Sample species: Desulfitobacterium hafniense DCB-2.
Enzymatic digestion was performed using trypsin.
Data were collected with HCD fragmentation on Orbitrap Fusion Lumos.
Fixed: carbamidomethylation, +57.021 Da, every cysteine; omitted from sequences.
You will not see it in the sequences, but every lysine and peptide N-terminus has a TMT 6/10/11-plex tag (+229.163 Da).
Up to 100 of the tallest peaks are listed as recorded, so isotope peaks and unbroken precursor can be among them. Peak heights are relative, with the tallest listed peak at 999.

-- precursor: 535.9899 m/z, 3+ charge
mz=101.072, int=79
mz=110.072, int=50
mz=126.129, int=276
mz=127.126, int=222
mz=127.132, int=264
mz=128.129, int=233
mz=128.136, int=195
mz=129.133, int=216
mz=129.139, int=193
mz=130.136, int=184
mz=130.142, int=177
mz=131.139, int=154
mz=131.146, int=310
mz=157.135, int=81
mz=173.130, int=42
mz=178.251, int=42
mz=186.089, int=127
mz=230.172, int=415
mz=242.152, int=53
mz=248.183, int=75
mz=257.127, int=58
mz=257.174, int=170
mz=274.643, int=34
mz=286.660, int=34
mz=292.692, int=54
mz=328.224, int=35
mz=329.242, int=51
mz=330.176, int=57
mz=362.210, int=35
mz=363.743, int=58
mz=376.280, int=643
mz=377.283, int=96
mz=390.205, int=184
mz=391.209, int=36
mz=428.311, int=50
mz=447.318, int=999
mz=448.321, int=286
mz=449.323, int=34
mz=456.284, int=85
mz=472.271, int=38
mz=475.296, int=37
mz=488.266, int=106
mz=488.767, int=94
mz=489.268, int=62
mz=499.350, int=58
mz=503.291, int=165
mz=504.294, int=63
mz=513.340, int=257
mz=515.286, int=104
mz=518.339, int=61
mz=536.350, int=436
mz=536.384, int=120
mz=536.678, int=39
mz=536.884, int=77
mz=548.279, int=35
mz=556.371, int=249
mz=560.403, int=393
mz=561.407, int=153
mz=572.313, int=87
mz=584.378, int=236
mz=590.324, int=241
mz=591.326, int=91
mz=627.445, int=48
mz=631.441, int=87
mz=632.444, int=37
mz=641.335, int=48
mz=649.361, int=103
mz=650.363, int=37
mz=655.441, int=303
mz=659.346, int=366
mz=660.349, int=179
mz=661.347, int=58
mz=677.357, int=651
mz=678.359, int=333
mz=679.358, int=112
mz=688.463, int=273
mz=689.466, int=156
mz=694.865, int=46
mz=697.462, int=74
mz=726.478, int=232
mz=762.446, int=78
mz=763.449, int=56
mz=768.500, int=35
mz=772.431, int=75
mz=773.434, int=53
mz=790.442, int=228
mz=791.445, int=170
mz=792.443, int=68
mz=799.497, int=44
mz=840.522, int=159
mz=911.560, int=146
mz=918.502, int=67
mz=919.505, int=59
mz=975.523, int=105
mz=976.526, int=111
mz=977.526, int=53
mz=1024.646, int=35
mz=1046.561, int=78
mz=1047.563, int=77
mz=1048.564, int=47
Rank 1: CLSSLQGAIAK
How sure: 0.99
Bond coverage: 10 of 10 | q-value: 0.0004 | Taxon: Desulfitobacterium hafniense | Peptide ends: one end was not made by the enzyme | Stretches of unproven order: none
Fragment assignments:
* 101.072 = immonium Q
* 126.129 = reporter
* 127.126 = reporter
* 127.132 = reporter
* 128.129 = reporter
* 128.136 = reporter
* 129.133 = reporter
* 129.139 = reporter
* 130.136 = reporter
* 130.142 = reporter
* 131.139 = reporter
* 131.146 = reporter
* 186.089 = internal-QG
* 230.172 = cleaved tag
* 242.152 = internal-LQ
* 257.127 = internal-QGA
* 362.210 = a1
* 376.280 = y1
* 377.283 = y1 iso1
* 390.205 = b1
* 391.209 = b1 iso1
* 447.318 = y2
* 448.321 = y2 iso1
* 449.323 = y2 iso2
* 475.296 = a2
* 503.291 = b2
* 504.294 = b2 iso1
* 560.403 = y3
* 561.407 = y3 iso1
* 572.313 = b3-H2O
* 590.324 = b3
* 591.326 = b3 iso1
* 631.441 = y4
* 632.444 = y4 iso1
* 649.361 = a4
* 650.363 = a4 iso1
* 659.346 = b4-H2O
* 660.349 = b4-H2O iso1
* 661.347 = b4-H2O iso2
* 677.357 = b4
* 678.359 = b4 iso1
* 679.358 = b4 iso2
* 688.463 = y5
* 689.466 = y5 iso1
* 762.446 = a5
* 763.449 = a5 iso1
* 772.431 = b5-H2O
* 773.434 = b5-H2O iso1
* 790.442 = b5
* 791.445 = b5 iso1
* 792.443 = b5 iso2
* 799.497 = y6-NH3
* 918.502 = b6
* 919.505 = b6 iso1
* 975.523 = b7
* 976.526 = b7 iso1
* 977.526 = b7 iso2
* 1046.561 = b8
* 1047.563 = b8 iso1
* 1048.564 = b8 iso2